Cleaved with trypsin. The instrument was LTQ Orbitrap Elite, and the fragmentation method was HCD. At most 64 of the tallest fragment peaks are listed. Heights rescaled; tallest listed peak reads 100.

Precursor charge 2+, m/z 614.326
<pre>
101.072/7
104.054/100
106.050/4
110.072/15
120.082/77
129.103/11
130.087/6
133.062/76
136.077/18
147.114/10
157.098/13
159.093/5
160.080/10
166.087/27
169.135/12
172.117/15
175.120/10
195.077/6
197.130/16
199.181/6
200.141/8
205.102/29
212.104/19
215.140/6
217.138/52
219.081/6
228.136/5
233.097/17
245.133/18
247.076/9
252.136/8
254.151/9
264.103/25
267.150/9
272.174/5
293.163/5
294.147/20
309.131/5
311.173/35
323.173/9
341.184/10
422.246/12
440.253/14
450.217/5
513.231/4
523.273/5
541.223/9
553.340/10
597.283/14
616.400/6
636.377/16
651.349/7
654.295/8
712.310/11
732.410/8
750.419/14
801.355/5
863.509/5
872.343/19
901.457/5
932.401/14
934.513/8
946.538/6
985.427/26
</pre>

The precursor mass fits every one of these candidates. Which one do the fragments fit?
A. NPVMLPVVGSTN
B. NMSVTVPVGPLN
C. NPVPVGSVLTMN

C; NPVPVGSVLTMN.

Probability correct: 99%
Matched peaks: 104.054 immonium M | 133.062 y1 | 311.173 b3 | 264.103 y2 | 294.147 b3-NH3 | 212.104 b2 | 750.419 b8 | 440.253 internal-PVGSV | 341.184 internal-PVGS | 553.340 internal-PVGSVL | 247.076 y2-NH3 | 254.151 internal-PVG | 732.410 b8-H2O | 651.349 b7 | 195.077 b2-NH3 | 946.538 b10-H2O | 293.163 b3-H2O | 863.509 b9